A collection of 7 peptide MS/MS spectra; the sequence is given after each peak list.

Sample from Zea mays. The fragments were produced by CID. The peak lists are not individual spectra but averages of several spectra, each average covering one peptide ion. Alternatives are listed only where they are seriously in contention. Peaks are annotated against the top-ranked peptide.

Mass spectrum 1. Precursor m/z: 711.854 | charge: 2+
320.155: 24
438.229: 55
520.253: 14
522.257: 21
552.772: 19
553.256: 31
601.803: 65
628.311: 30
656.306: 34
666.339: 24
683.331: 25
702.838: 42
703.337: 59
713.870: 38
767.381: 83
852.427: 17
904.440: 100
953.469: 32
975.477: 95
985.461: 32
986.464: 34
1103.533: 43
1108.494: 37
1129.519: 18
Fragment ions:
| m/z | ion |
|---|---|
| 438.229 | y4 |
| 553.256 | y5 +D |
| 666.339 | y6 +I |
| 767.381 | y7 +T |
| 904.440 | y8 +H |
| 975.477 | y9 +A |
| 1103.533 | y10 +Q |
| 601.803 | y11²⁺ +V |
| 683.331 | y12²⁺ +Y |
| 320.155 | b3 +GYV |
| 656.306 | b6 +QAH |
| 985.461 | b9 +TID |
| 1129.519 | b11 +SG |
| 852.427 | b8-H2O |
| 628.311 | a6 |
| 702.838 | precursor-H2O²⁺ |
| 703.337 | precursor-NH3²⁺ |
| 986.464 | b9+i |
Call: GYVQAHTIDSGFK
How sure: 0.99
Bonds covered: 10 of 12

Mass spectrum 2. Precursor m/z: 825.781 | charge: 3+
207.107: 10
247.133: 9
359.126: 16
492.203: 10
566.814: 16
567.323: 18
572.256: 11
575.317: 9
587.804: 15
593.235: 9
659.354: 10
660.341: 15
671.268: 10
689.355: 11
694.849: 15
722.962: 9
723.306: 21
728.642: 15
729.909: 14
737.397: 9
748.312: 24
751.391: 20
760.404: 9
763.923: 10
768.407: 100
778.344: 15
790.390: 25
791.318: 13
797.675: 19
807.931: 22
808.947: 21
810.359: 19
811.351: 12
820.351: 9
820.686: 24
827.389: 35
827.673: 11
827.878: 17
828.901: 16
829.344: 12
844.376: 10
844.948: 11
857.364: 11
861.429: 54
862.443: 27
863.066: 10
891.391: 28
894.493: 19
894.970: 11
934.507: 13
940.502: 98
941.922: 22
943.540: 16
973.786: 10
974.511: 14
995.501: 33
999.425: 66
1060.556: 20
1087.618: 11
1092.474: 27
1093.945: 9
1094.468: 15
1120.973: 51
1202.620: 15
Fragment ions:
| m/z | ion |
|---|---|
| 689.355 | y7 |
| 790.390 | y8 +T |
| 861.429 | y9 +A |
| 974.511 | y10 +I |
| 1087.618 | y11 +L |
| 1202.620 | y12 +D |
| 768.407 | y15²⁺ +PHV |
| 995.501 | y19²⁺ |
| 940.502 | b8 |
| 587.804 | b10²⁺ +PH |
| 694.849 | b12²⁺ +VD |
| 751.391 | b13²⁺ +L |
| 807.931 | b14²⁺ +I |
| 943.540 | b17²⁺ +ATV |
| 572.256 | y6-H2O |
| 844.376 | y9-NH3 |
| 934.507 | b17-H2O²⁺ |
| 862.443 | y9+i |
Call: IMLKPLEDPHVDLIATVSAAADR
How sure: 0.90
Bonds covered: 10 of 22

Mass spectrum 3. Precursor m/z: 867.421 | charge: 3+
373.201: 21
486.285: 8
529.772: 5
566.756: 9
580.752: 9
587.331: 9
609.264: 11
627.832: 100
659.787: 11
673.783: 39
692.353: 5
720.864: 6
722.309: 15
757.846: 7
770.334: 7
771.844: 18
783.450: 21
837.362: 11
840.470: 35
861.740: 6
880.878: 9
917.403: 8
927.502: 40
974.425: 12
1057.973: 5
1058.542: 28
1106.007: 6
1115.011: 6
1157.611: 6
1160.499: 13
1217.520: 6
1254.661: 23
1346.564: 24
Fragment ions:
| m/z | ion |
|---|---|
| 373.201 | y3 +PEK |
| 486.285 | y4 +L |
| 587.331 | y5 +T |
| 783.450 | y7 +PV |
| 840.470 | y8 +G |
| 927.502 | y9 +S |
| 1058.542 | y10 +M |
| 529.772 | y10²⁺ |
| 1157.611 | y11 +V |
| 1254.661 | y12 +P |
| 627.832 | y12²⁺ |
| 692.353 | y13²⁺ +E |
| 720.864 | y14²⁺ +G |
| 1106.007 | y21²⁺ |
| 770.334 | b7 |
| 917.403 | b8 +F |
| 974.425 | b9 +G |
| 1160.499 | b10 +W |
| 580.752 | b10²⁺ |
| 1217.520 | b11 +G |
| 609.264 | b11²⁺ |
| 1346.564 | b12 +E |
| 673.783 | b12²⁺ |
| 722.309 | b13²⁺ +P |
| 771.844 | b14²⁺ +V |
| 837.362 | b15²⁺ +M |
| 880.878 | b16²⁺ +S |
| 1057.973 | b20²⁺ |
| 861.740 | precursor-NH3³⁺ |
Call: LEFHGADFGWGEPVMSGPVTLPEK
How sure: 0.99
Bonds covered: 15 of 23

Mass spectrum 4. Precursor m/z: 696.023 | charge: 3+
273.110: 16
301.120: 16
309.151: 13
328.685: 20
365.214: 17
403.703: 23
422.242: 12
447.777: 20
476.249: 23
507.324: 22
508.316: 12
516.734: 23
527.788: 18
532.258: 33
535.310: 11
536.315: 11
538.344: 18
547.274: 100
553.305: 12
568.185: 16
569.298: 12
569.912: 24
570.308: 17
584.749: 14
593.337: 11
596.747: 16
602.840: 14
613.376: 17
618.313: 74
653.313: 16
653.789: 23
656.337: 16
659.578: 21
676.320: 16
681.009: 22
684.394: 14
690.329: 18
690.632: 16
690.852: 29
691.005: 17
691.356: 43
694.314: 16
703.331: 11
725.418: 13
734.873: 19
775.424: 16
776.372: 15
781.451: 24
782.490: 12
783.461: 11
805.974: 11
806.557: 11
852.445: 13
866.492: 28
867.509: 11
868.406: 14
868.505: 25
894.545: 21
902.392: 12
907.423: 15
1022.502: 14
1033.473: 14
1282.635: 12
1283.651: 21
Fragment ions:
| m/z | ion |
|---|---|
| 476.249 | y4 |
| 547.274 | y5 +A |
| 618.313 | y6 +A |
| 516.734 | y9²⁺ +NNW |
| 596.747 | y10²⁺ +C[Carbamidomethyl] |
| 653.313 | y11²⁺ +I |
| 776.372 | y13²⁺ +FV |
| 422.242 | b5 |
| 535.310 | b6 +I |
| 781.451 | b8 +FV |
| 894.545 | b9 +I |
| 1282.635 | b12 +C[Carbamidomethyl]NN |
| 273.110 | y2-NH3 |
| 694.314 | y12-NH3²⁺ |
| 507.324 | a6 |
| 690.329 | precursor-NH3³⁺ |
| 309.151 | int. GGPP |
| 365.214 | int. GPPI |
Call: LGGPPIFVIC[Carbamidomethyl]NNWAASVDR
How sure: 0.99
Bonds covered: 9 of 18

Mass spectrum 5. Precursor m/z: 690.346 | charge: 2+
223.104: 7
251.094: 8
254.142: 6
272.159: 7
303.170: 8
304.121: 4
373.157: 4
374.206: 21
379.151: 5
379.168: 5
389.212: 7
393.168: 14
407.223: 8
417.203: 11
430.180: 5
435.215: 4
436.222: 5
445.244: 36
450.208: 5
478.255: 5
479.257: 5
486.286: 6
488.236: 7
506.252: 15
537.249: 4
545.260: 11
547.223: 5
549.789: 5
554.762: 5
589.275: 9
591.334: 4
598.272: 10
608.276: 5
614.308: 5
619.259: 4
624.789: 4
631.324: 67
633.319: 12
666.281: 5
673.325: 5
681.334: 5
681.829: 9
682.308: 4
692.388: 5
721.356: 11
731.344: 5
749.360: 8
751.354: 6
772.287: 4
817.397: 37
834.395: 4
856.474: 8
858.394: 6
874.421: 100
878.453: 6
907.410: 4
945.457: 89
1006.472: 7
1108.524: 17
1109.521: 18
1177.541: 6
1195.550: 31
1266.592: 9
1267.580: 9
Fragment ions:
| m/z | ion |
|---|---|
| 303.170 | y2 +QR |
| 374.206 | y3 +A |
| 445.244 | y4 +A |
| 631.324 | y5 +W |
| 817.397 | y6 +W |
| 874.421 | y7 +G |
| 945.457 | y8 +A |
| 1108.524 | y9 +Y |
| 554.762 | y9²⁺ |
| 1195.550 | y10 +S |
| 598.272 | y10²⁺ |
| 1266.592 | y11 +A |
| 272.159 | b3 +LAS |
| 435.215 | b4 +Y |
| 506.252 | b5 +A |
| 749.360 | b7 +GW |
| 1006.472 | b9 +WA |
| 614.308 | y5-NH3 |
| 1177.541 | y10-H2O |
| 589.275 | y10-H2O²⁺ |
| 624.789 | y11-H2O²⁺ |
| 254.142 | b3-H2O |
| 417.203 | b4-H2O |
| 488.236 | b5-H2O |
| 545.260 | b6-H2O |
| 731.344 | b7-H2O |
| 407.223 | a4 |
| 478.255 | a5 |
| 721.356 | a7 |
| 681.334 | precursor-H2O²⁺ |
| 681.829 | precursor-NH3²⁺ |
| 373.157 | int. WW |
| 379.151 | int. SYAG |
| 393.168 | int. ASYA |
| 430.180 | int. GWW |
| 1109.521 | y9+i |
| 1267.580 | y11+i |
Call: LASYAGWWAAQR
How sure: 0.99
Bonds covered: 10 of 11

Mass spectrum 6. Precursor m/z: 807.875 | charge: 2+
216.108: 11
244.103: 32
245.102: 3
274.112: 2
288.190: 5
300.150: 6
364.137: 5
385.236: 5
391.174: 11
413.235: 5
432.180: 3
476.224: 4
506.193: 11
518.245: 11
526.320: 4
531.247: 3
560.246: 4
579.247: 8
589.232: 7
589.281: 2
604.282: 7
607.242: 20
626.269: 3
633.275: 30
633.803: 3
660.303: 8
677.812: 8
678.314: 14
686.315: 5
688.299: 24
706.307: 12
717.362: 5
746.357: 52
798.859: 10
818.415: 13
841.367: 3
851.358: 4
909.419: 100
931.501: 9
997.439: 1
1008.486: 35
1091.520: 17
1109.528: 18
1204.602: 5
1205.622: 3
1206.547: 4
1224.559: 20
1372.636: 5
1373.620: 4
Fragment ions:
| m/z | ion |
|---|---|
| 518.245 | y4 |
| 633.275 | y5 +D |
| 746.357 | y6 +L |
| 909.419 | y7 +Y |
| 1008.486 | y8 +V |
| 1109.528 | y9 +T |
| 1224.559 | y10 +D |
| 686.315 | y11²⁺ +F |
| 244.103 | b2 +GW |
| 391.174 | b3 +F |
| 506.193 | b4 +D |
| 607.242 | b5 +T |
| 706.307 | b6 +V |
| 1091.520 | y9-H2O |
| 1206.547 | y10-H2O |
| 677.812 | y11-NH3²⁺ |
| 589.232 | b5-H2O |
| 688.299 | b6-H2O |
| 851.358 | b7-H2O |
| 216.108 | a2 |
| 579.247 | a5 |
| 678.314 | a6 |
| 798.859 | precursor-H2O²⁺ |
| 245.102 | b2+i |
Call: GWFDTVYLDDDIR
How sure: 0.99
Bonds covered: 8 of 12

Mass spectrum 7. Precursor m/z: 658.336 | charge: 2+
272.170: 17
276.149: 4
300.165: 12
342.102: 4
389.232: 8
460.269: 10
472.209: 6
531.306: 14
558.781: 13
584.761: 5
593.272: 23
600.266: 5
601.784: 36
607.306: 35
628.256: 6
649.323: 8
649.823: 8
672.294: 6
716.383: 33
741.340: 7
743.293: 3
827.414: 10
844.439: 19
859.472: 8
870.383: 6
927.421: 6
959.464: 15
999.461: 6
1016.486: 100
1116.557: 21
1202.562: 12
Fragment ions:
| m/z | ion |
|---|---|
| 276.149 | y2 +EK |
| 389.232 | y3 +L |
| 460.269 | y4 +A |
| 531.306 | y5 +A |
| 716.383 | y7 +GQ |
| 844.439 | y8 +Q |
| 959.464 | y9 +D |
| 1016.486 | y10 +G |
| 1202.562 | y11 +W |
| 601.784 | y11²⁺ |
| 300.165 | b2 +IW |
| 472.209 | b4 +GD |
| 600.266 | b5 +Q |
| 927.421 | b9 |
| 827.414 | y8-NH3 |
| 999.461 | y10-NH3 |
| 593.272 | y11-NH3²⁺ |
| 272.170 | a2 |
| 649.323 | precursor-H2O²⁺ |
| 649.823 | precursor-H2O²⁺+i |
Call: IWGDQGQAALEK
How sure: 0.99
Bonds covered: 9 of 11